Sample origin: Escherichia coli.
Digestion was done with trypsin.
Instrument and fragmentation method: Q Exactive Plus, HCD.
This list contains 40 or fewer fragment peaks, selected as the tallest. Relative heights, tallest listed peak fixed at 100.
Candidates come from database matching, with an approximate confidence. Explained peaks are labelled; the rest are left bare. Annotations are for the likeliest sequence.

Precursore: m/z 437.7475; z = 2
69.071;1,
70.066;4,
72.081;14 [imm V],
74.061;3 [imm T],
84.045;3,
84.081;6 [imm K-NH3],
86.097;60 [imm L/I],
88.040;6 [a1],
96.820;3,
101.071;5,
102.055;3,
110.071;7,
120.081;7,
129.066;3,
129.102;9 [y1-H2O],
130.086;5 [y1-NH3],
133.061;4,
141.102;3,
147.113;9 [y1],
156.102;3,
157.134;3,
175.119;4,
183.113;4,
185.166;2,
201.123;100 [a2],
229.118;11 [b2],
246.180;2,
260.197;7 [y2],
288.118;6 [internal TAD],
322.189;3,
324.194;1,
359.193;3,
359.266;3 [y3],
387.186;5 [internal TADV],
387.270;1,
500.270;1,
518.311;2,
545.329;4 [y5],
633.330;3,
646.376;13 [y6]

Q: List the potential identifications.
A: DITADVLK
Posterior probability: 0.99
Alternatives: n/a